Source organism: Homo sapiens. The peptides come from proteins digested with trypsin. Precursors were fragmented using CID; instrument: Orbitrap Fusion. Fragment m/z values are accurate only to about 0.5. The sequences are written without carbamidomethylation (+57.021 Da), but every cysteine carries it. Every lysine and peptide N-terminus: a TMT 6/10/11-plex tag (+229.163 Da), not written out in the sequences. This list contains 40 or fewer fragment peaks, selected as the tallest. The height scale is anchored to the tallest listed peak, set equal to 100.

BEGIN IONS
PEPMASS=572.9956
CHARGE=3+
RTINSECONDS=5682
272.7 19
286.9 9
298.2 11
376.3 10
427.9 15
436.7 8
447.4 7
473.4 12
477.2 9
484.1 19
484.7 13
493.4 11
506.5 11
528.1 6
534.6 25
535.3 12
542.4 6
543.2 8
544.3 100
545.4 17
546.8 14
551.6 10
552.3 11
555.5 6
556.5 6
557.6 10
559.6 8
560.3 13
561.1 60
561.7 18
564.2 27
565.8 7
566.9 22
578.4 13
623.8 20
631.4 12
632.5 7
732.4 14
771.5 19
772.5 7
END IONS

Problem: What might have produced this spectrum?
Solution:
#1 NCPAVTLTSPAK (0.99)

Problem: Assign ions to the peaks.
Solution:
376.3	y1
427.9	b6-H2O²⁺
436.7	b6²⁺
447.4	y2
493.4	b7²⁺
544.3	y3
545.4	y3 13C
578.4	b9-H2O²⁺
631.4	y4
732.4	y5
771.5	b5
772.5	b5 13C

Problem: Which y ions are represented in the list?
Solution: y1, y2, y3, y4 and y5.

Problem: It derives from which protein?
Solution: Transcription factor 20 (TCF20, Q9UGU0), residues 1327 to 1338.